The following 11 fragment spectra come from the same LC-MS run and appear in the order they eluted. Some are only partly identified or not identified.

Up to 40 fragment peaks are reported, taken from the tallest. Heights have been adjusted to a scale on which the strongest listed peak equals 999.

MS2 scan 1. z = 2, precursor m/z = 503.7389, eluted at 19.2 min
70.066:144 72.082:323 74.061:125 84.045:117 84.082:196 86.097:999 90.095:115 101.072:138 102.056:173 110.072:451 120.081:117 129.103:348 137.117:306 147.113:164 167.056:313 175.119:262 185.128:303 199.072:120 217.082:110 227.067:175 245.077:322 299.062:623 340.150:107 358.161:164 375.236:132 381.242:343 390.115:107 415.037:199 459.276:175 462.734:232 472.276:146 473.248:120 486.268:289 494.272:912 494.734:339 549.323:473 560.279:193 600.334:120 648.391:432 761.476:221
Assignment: QMM(+15.99)QSSLR(+10.01)
Estimated confidence: possible, 60%
Other contenders: QM(+15.99)MQSSLR(+10.01) (unlikely, 5%)
Annotation, assuming the first: {"imm(Q-NH3)": 84.05, "imm(L/I)": 86.10, "a1+": 101.07, "y1+": 185.13, "b3-NH3+": 390.12, "y4+": 472.28, "precursor-H2O++": 494.73, "y5+": 600.33}

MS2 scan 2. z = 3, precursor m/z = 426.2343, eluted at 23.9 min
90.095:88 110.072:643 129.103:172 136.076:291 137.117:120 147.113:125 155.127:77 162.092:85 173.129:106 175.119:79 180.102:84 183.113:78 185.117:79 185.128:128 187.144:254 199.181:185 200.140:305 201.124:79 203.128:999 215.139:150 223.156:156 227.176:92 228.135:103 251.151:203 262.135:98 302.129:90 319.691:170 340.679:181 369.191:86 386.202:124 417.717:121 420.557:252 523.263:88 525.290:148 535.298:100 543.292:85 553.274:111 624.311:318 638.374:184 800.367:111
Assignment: HLIIYNHNSR(+10.01)
Estimated confidence: possible, 55%
Annotation: {"imm(H)": 110.07, "imm(Y)": 136.08, "y1+": 185.13, "a2+": 223.16, "b2+": 251.15, "y4++": 262.14, "y3+": 386.20, "precursor-NH3+++": 420.56, "y4+": 523.26, "y6+": 800.37}

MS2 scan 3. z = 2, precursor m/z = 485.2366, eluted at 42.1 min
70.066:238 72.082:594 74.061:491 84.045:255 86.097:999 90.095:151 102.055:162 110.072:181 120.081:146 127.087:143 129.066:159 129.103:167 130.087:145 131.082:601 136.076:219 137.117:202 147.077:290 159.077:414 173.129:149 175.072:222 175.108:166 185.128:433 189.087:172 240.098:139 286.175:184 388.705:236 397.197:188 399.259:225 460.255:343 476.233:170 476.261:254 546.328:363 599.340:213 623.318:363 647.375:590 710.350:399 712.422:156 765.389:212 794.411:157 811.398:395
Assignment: SATSYFQR(+10.01)
Estimated confidence: confident, 99%
Annotation: {"imm(T)": 74.06, "imm(Q-NH3)": 84.05, "imm(F)": 120.08, "a2+": 131.08, "imm(Y)": 136.08, "b2+": 159.08, "y1+": 185.13, "y6-H2O++": 397.20, "y3+": 460.26, "precursor-H2O++": 476.23, "y4+": 623.32, "y5+": 710.35, "y6+": 811.40}

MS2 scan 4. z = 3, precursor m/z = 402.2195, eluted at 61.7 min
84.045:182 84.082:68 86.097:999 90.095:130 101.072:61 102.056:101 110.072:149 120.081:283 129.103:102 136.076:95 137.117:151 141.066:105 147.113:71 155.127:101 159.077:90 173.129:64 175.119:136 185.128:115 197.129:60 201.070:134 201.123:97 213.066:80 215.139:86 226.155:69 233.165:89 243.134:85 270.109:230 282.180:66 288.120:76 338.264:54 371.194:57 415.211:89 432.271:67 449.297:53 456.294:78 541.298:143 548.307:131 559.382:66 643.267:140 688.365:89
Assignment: K(+8.01)ALQLC(+125.05)MEK(+8.01)
Estimated confidence: likely, 65%
Annotation: {"imm(E-H2O)": 84.05, "imm(L/I)": 86.10, "imm(Q)": 101.07, "imm(E)": 102.06, "y1-H2O+": 137.12, "y1+": 155.13, "y3+": 415.21, "b4-NH3+": 432.27, "b4+": 449.30, "y4+": 643.27}

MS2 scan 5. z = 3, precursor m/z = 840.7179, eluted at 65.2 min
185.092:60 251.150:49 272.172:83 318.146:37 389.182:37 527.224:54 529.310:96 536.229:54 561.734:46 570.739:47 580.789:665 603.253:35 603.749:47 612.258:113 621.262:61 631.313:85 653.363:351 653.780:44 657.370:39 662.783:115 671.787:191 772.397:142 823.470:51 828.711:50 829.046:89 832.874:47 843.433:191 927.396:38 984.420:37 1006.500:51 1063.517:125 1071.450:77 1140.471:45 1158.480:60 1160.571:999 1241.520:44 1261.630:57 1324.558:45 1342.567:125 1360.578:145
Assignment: SPTAGHDFNGSSTTPGYAN(+0.98)QGSLPR
Estimated confidence: probable, 90%
Other contenders: SPTAGHDFNGSSTTPGYANQ(+0.98)GSLPR (unlikely, 10%)
Annotation, assuming the first: {"b2+": 185.09, "y2+": 272.17, "int. PGY": 318.15, "int. PGYA": 389.18, "b11-H2O++": 527.22, "y5+": 529.31, "b11++": 536.23, "b12-H2O++": 570.74, "y11++": 580.79, "b13-H2O++": 621.26, "y12++": 631.31, "y6+": 657.37, "b14-H2O++": 671.79, "y7+": 772.40, "y8+": 843.43, "b9+": 927.40, "b10+": 984.42, "y9+": 1006.50, "y10+": 1063.52, "b11+": 1071.45, "b12-H2O+": 1140.47, "b12+": 1158.48, "y11+": 1160.57, "b13-H2O+": 1241.52, "y12+": 1261.63, "b14-H2O+": 1342.57, "b14+": 1360.58}

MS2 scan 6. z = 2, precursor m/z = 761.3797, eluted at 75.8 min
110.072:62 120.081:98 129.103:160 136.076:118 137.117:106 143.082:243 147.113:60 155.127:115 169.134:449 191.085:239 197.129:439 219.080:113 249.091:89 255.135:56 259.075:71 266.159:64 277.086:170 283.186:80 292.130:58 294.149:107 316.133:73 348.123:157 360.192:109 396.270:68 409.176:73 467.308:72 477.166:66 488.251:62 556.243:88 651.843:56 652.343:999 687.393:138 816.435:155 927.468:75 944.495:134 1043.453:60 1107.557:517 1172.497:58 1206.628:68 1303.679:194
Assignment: SMPVYQEGYALQK(+8.01)
Estimated confidence: confident, 99%
Annotation: {"imm(Y)": 136.08, "y1-H2O+": 137.12, "y1+": 155.13, "int. PV-CO": 169.13, "a2+": 191.09, "int. PV": 197.13, "b2+": 219.08, "y2-NH3+": 266.16, "y2+": 283.19, "int. YQ": 292.13, "b3+": 316.13, "int. PVY": 360.19, "y3+": 396.27, "y4+": 467.31, "int. PVYQ": 488.25, "y11++": 652.34, "y6+": 687.39, "y7+": 816.44, "y8-NH3+": 927.47, "y8+": 944.50, "y9+": 1107.56, "y10+": 1206.63, "y11+": 1303.68}

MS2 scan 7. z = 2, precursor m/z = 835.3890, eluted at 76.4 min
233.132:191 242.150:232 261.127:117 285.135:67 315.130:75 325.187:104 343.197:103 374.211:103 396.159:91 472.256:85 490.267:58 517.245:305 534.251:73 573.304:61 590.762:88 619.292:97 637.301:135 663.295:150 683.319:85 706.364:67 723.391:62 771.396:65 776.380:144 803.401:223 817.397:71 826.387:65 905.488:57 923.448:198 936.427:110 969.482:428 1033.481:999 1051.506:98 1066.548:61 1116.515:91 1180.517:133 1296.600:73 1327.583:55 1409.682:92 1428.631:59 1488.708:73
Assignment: LQTFM(+15.99)PPSVM(+31.99)MSPR
Estimated confidence: unlikely, 20%
Other contenders: LQTFM(+15.99)PPSVMM(+31.99)SPR (unlikely, 15%)
Annotation, assuming the first: {"b2+": 242.15, "b3-H2O+": 325.19, "b3+": 343.20, "int. TFM(+15.99)": 396.16, "b4-H2O+": 472.26, "b4+": 490.27, "y9++": 517.25, "b5-CH4SO+": 573.30, "y10++": 590.76, "b5-H2O+": 619.29, "b5+": 637.30, "precursor-H2O++": 826.39, "y8+": 936.43, "y9+": 1033.48, "y10-CH4SO+": 1116.52, "y11+": 1327.58, "y12+": 1428.63}

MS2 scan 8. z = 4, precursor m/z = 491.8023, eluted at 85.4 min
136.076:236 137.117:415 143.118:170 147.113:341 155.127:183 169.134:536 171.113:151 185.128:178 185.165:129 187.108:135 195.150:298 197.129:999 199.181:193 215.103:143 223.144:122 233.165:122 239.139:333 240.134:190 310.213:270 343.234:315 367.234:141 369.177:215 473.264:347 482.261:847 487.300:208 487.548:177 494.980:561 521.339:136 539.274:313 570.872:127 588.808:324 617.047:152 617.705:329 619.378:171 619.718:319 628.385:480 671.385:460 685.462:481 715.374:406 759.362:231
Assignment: (+26.02)-LGLGDVKDVVEKPTIVKK
Estimated confidence: probable, 90%
Annotation: {"int. GL-CO": 143.12, "y1+": 147.11, "a2+": 169.13, "int. GL": 171.11, "int. DV-CO": 187.11, "b2+": 197.13, "int. DV": 215.10, "b3+": 310.21, "y6++": 343.23, "b4+": 367.23, "b5+": 482.26, "precursor-H2O++++": 487.30, "precursor-NH3++++": 487.55, "y13+++": 494.98, "y9++": 521.34, "y10++": 570.87, "y11-H2O++": 619.38, "y11++": 628.39, "y6+": 685.46}

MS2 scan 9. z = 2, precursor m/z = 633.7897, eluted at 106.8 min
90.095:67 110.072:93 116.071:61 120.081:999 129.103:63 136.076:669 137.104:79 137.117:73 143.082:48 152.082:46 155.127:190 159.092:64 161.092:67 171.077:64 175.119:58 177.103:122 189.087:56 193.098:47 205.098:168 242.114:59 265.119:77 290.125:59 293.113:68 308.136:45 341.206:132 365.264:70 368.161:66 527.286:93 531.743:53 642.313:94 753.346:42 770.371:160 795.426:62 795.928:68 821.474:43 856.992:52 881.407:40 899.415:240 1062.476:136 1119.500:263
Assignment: FGYEQDWWK(+8.01)
Estimated confidence: confident, 99%
Annotation: {"imm(F)": 120.08, "imm(Y)": 136.08, "y1-H2O+": 137.12, "y1+": 155.13, "imm(W)": 159.09, "a2+": 177.10, "b2+": 205.10, "int. YE-CO": 265.12, "int. YE": 293.11, "y2+": 341.21, "b3+": 368.16, "y3+": 527.29, "y7++": 531.74, "y4+": 642.31, "y5-NH3+": 753.35, "y5+": 770.37, "y6-H2O+": 881.41, "y6+": 899.42, "y7+": 1062.48, "y8+": 1119.50}

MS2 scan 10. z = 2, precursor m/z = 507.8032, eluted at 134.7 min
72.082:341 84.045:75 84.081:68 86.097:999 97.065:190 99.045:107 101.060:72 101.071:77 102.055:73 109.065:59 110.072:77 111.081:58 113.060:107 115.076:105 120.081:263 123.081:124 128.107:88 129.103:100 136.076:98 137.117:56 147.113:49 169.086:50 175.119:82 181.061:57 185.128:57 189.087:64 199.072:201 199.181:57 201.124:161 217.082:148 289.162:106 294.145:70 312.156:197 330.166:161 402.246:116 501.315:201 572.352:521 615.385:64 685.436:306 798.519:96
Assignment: (+42.01)-SSLLAVLGGR
Estimated confidence: probable, 85%
Annotation: {"imm(V)": 72.08, "imm(L/I)": 86.10, "a1+": 102.06, "y1+": 175.12, "int. LA": 185.13, "a2+": 189.09, "b2-H2O+": 199.07, "int. SL": 201.12, "b2+": 217.08, "y3+": 289.16, "b3-H2O+": 312.16, "b3+": 330.17, "y4+": 402.25, "y5+": 501.32, "y6+": 572.35, "y7+": 685.44, "y8+": 798.52}

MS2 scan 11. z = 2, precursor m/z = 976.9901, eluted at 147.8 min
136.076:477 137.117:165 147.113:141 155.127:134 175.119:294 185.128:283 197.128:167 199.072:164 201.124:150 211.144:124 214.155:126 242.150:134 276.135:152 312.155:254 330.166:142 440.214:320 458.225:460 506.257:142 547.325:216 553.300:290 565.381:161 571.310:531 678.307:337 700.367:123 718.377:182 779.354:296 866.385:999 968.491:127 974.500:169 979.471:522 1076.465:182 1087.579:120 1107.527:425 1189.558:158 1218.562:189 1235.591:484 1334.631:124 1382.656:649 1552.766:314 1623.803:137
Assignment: (+42.01)-SSIAGLFQQISTGDETTR
Estimated confidence: likely, 75%
Annotation: {"y1+": 175.12, "int. IA": 185.13, "b2-H2O+": 199.07, "int. SI": 201.12, "int. QI-CO": 214.16, "int. QI": 242.15, "int. FQ": 276.14, "b3-H2O+": 312.16, "b3+": 330.17, "b5-H2O+": 440.21, "b5+": 458.23, "y4+": 506.26, "b6-H2O+": 553.30, "b6+": 571.31, "y6+": 678.31, "b7-H2O+": 700.37, "b7+": 718.38, "y7+": 779.35, "y8+": 866.39, "b9+": 974.50, "y9+": 979.47, "b10+": 1087.58, "y10+": 1107.53, "y11-NH3+": 1218.56, "y11+": 1235.59, "y12+": 1382.66, "y14+": 1552.77, "y15+": 1623.80}

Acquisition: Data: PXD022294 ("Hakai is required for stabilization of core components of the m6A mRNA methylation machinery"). Sampled organism(s): Drosophila melanogaster. Proteins were cut into peptides with trypsin. Mass spectrometer Q Exactive Plus, fragmentation HCD.